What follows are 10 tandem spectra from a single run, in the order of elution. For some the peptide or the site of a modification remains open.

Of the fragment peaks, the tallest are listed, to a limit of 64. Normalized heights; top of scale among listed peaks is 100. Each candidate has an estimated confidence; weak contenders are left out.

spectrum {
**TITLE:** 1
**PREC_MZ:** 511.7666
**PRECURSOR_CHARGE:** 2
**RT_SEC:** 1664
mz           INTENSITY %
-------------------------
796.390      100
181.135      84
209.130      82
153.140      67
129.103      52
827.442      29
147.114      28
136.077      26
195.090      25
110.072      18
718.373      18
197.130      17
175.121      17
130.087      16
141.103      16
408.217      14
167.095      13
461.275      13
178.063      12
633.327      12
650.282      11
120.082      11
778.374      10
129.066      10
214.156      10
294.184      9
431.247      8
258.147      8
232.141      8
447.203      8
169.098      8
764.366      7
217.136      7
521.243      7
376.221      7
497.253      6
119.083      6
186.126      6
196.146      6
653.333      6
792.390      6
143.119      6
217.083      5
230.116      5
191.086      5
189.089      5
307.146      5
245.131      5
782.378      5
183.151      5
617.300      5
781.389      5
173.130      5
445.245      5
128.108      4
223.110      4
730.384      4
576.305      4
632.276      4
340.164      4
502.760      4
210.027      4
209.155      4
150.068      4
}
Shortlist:
#1 QIQNYTQK	90%
Modifications: none
Annotated peaks: 129.103 [y1-H2O], 130.087 [y1-NH3], 136.077 [immonium Y], 147.114 [y1], 214.156 [a2], 258.147 [y2-NH3], 376.221 [y3], 502.760 [p-H2O^2], 653.333 [y5], 764.366 [y6-NH3], 781.389 [y6]

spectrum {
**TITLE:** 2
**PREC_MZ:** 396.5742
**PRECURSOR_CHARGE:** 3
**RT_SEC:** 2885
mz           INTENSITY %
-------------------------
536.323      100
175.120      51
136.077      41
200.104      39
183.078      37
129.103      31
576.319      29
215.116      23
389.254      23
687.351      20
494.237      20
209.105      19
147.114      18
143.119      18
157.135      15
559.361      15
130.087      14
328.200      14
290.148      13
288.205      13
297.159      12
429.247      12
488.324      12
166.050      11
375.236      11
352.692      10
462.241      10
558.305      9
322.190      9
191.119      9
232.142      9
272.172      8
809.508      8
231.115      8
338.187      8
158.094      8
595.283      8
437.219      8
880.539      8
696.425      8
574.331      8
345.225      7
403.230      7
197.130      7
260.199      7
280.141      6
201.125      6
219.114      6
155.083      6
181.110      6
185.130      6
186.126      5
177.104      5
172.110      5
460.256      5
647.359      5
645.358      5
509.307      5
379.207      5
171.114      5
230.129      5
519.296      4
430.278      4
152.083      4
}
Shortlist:
#1 VAHALHALSIR	99%
Modifications: none
Annotated peaks: 143.119 [a2], 158.094 [y1-NH3], 171.114 [b2], 175.120 [y1], 288.205 [y2], 375.236 [y3], 379.207 [b4], 488.324 [y4], 509.307 [y9^2], 559.361 [y5], 696.425 [y6], 809.508 [y7], 880.539 [y8]

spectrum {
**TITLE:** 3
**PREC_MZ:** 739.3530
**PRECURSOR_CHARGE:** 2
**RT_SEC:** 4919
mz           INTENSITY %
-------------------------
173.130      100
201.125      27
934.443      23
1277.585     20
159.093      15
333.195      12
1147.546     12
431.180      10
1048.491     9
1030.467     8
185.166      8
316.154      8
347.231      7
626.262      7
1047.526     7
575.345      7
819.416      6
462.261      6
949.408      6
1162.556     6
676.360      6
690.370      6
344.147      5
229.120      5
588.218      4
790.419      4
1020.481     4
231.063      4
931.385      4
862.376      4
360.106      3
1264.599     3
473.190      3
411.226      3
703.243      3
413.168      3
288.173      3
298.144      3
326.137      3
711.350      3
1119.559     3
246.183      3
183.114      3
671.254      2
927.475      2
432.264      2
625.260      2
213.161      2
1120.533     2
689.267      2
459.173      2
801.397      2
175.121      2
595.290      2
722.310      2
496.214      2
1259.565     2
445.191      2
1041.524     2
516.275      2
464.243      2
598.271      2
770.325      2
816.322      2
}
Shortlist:
#1 SIDDIDEDLDTVK	99%
Modifications: none
Annotated peaks: 173.130 [a2], 183.114 [b2-H2O], 201.125 [b2], 229.120 [ID internal], 231.063 [DD internal], 246.183 [y2], 298.144 [b3-H2O], 316.154 [b3], 344.147 [IDD internal], 347.231 [y3], 360.106 [DED internal], 413.168 [b4-H2O], 431.180 [b4], 459.173 [DDID internal], 462.261 [y4], 473.190 [DIDE internal], 575.345 [y5], 690.370 [y6], 770.325 [b7-H2O], 819.416 [y7], 934.443 [y8], 1047.526 [y9], 1162.556 [y10], 1259.565 [y11-H2O], 1277.585 [y11]

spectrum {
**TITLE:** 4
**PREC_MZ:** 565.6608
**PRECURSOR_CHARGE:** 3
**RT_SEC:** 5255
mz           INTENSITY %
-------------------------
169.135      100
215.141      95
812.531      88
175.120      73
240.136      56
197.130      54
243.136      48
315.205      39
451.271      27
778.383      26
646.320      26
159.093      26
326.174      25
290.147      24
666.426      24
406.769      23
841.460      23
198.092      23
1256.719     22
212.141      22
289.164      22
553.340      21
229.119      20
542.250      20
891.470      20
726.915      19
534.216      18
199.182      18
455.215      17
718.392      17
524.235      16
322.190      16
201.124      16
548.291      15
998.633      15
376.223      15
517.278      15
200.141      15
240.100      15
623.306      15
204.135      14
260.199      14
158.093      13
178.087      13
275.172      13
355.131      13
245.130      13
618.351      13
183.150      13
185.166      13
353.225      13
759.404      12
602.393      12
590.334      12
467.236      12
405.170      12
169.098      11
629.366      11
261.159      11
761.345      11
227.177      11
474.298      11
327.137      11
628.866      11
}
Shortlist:
#1 IEPVEESVPLKDVIK	99%
Modifications: none
Annotated peaks: 215.141 [a2], 243.136 [b2], 260.199 [y2], 326.174 [EPV internal], 406.769 [y7^2], 455.215 [EPVE internal], 474.298 [y4], 542.250 [PVEES internal], 553.340 [PLKDV internal], 602.393 [y5], 628.866 [y11^2], 629.366 [y11^2 M+1], 666.426 [PLKDVI internal], 718.392 [b13^2], 812.531 [y7], 998.633 [y9], 1256.719 [y11]

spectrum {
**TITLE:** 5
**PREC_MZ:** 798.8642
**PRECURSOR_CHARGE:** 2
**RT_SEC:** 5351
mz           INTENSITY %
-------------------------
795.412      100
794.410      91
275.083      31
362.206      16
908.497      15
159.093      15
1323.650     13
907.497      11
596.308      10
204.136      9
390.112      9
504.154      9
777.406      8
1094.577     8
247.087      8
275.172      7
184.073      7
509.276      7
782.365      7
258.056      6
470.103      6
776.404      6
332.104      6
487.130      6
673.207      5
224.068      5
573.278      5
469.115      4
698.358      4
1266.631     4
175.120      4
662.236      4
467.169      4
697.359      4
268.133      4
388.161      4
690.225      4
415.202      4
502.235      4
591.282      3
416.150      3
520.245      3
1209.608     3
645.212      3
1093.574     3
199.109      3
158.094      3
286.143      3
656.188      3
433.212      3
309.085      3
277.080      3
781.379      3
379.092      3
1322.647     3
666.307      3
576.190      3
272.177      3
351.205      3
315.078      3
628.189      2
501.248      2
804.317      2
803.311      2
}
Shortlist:
#1 NC[Carbamidomethyl]GGDWIPTSFSAGK	99%
Modifications: carbamidomethylation on C2
Annotated peaks: 159.093 [immonium W], 199.109 [PT internal], 204.136 [y2], 247.087 [a2], 258.056 [b2-NH3], 268.133 [PTS-H2O internal], 275.083 [b2], 275.172 [y3], 286.143 [PTS internal], 315.078 [b3-NH3], 332.104 [b3], 362.206 [y4], 390.112 [C[Carbamidomethyl]GGD internal], 415.202 [DWI internal], 433.212 [PTSF internal], 487.130 [b5-NH3], 504.154 [b5], 509.276 [y5], 520.245 [PTSFS internal], 591.282 [PTSFSA internal], 596.308 [y6], 673.207 [b6-NH3], 697.359 [y7], 776.404 [y8-H2O], 794.410 [y8], 907.497 [y9], 1093.574 [y10], 1322.647 [y13]

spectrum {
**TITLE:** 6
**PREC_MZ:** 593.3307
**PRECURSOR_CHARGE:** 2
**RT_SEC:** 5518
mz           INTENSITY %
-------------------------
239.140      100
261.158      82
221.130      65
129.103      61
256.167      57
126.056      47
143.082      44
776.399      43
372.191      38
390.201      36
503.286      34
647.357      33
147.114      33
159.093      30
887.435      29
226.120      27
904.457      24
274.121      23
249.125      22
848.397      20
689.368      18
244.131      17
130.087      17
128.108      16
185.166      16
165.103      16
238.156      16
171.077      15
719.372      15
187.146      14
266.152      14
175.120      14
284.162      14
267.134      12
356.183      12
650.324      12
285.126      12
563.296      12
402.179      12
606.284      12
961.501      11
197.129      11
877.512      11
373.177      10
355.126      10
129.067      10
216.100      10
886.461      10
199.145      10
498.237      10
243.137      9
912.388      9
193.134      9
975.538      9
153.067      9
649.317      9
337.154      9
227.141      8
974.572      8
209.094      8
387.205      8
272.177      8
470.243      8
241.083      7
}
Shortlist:
#1 QENLLDLVNK	60%
Annotated peaks: 129.103 [y1-H2O], 130.087 [y1-NH3], 147.114 [y1], 241.083 [b2-NH3], 244.131 [y2-NH3], 261.158 [y2], 355.126 [b3-NH3]

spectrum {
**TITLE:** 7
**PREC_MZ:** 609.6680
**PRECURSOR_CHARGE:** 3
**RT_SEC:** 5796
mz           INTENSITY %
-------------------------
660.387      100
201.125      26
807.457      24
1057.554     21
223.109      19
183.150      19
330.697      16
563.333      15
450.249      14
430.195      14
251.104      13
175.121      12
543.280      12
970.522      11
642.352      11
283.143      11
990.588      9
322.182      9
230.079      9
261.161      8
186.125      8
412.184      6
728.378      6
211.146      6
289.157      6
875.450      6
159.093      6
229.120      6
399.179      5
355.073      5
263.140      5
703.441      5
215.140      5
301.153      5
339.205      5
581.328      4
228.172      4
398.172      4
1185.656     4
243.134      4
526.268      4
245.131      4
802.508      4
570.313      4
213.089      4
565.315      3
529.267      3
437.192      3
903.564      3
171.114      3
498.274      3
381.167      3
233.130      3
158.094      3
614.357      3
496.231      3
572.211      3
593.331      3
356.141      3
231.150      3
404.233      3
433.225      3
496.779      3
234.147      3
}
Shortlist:
#1 DGKEIVKSYFPIQFR	99%
Modifications: none
Annotated peaks: 158.094 [y1-NH3], 175.121 [y1], 183.150 [PI-CO internal], 186.125 [GK internal], 211.146 [PI internal], 215.140 [EI-CO internal], 223.109 [SY-CO internal], 228.172 [VK internal], 243.134 [EI internal], 245.131 [FP internal], 251.104 [SY internal], 263.140 [b5-H2O^2], 283.143 [b3-H2O], 301.153 [b3], 322.182 [y5-NH3^2], 330.697 [y5^2], 339.205 [PIQ internal], 398.172 [SYF internal], 404.233 [y6^2], 412.184 [b4-H2O], 430.195 [b4], 433.225 [y3-NH3], 450.249 [y3], 526.268 [KSYF internal], 543.280 [b5], 563.333 [y4], 593.331 [y9^2], 614.357 [a6], 642.352 [b6], 660.387 [y5], 807.457 [y6], 970.522 [y7], 1057.554 [y8], 1185.656 [y9]

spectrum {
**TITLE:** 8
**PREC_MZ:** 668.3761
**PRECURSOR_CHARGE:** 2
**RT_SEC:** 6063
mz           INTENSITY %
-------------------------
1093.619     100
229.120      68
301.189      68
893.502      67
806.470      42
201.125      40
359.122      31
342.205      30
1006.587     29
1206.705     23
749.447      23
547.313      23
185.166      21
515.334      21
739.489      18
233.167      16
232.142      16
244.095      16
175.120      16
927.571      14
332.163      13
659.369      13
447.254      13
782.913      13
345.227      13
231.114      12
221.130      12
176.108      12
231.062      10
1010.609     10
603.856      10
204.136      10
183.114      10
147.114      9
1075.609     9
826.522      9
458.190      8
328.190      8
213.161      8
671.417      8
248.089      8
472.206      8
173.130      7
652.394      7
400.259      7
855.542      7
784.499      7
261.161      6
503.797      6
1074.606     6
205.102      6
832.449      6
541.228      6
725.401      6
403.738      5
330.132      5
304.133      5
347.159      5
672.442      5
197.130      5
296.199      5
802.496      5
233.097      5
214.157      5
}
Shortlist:
#1 FTTMAITGLVPGK	99%
Modifications: none
Annotated peaks: 147.114 [y1], 204.136 [y2], 221.130 [a2], 231.114 [b2-H2O], 301.189 [y3], 332.163 [b3-H2O], 400.259 [y4], 659.369 [p-H2O^2], 671.417 [y7], 784.499 [y8], 855.542 [y9]
Probably mixed in: IDLVDDQISLSGPHGIIGR, charge 3, m/z 669.03; its peaks: 175.120 [y1], 229.120 [b2], 232.142 [y2], 342.205 [b3], 345.227 [y3], 515.334 [y5], 652.394 [y6], 749.447 [y7], 806.470 [y8], 893.502 [y9], 1006.587 [y10], 1093.619 [y11], 1206.705 [y12]

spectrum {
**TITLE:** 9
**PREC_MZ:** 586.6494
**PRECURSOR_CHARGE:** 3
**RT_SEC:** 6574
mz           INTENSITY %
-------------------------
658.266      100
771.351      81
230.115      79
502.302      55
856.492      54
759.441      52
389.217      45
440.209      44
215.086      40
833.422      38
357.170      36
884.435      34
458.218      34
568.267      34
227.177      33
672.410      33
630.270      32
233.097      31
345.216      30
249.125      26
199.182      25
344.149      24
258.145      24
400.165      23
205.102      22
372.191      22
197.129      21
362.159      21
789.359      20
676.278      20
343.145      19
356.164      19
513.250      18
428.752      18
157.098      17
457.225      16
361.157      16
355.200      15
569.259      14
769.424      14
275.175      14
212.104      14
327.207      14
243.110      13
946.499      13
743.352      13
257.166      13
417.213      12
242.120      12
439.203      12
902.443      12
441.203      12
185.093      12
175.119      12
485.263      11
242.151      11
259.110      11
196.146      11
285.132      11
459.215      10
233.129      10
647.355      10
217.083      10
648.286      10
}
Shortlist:
#1 EFDFHLLPSGIINQK	99%
Modifications: none
Annotated peaks: 249.125 [a2], 258.145 [y2-NH3], 259.110 [b2-H2O], 275.175 [y2], 355.200 [LPSG internal], 372.191 [y3-NH3], 389.217 [y3], 400.165 [DFH internal], 428.752 [y8^2], 502.302 [y4], 513.250 [DFHL internal], 648.286 [a5], 658.266 [b5-H2O], 672.410 [y6], 676.278 [b5], 759.441 [y7], 771.351 [b6-H2O], 789.359 [b6], 856.492 [y8], 884.435 [b7-H2O], 902.443 [b7]

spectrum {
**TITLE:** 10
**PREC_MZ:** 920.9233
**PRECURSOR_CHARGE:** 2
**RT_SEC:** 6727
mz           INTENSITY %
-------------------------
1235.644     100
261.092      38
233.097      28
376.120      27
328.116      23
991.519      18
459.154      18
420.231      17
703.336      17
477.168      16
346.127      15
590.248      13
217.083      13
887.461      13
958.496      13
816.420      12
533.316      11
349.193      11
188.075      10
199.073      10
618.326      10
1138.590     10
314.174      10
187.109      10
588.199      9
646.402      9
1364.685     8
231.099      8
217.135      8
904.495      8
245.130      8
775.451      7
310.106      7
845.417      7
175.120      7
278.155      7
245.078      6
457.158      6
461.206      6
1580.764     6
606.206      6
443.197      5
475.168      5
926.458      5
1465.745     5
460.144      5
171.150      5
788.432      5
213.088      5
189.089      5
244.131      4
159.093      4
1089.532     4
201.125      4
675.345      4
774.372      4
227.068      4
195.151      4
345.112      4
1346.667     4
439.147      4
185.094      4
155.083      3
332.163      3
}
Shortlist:
#1 MEDTEPFSEELLAAMK	99%
Modifications: none
Annotated peaks: 189.089 [DT-CO internal], 199.073 [DT-H2O internal], 213.088 [TE-H2O internal], 217.083 [DT internal], 217.135 [PF-CO internal], 227.068 [ED-H2O internal], 231.099 [TE internal], 233.097 [a2], 245.078 [ED internal], 245.130 [PF internal], 261.092 [b2], 278.155 [y2], 328.116 [EDT-H2O internal], 332.163 [y3-NH3], 346.127 [EDT internal], 349.193 [y3], 376.120 [b3], 420.231 [y4], 459.154 [b4-H2O], 461.206 [EPFS internal], 475.168 [EDTE internal], 477.168 [b4], 533.316 [y5], 588.199 [b5-H2O], 590.248 [PFSEE internal], 618.326 [y11^2], 646.402 [y6], 703.336 [PFSEEL internal], 775.451 [y7], 887.461 [y8-NH3], 904.495 [y8], 991.519 [y9], 1138.590 [y10], 1235.644 [y11], 1346.667 [y12-H2O], 1364.685 [y12], 1465.745 [y13], 1580.764 [y14]

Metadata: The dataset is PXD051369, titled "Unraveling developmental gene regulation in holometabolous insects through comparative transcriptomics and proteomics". The sample under study is from Bombyx mori. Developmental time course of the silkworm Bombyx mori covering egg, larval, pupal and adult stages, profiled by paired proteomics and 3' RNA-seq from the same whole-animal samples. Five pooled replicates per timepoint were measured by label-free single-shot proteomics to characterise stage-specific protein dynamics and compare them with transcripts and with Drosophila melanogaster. Sample conditions: material: whole animal; time: egg, freshly laid (white); stage: egg. The digest was prepared with trypsin. Setup: Orbitrap Exploris 480, HCD.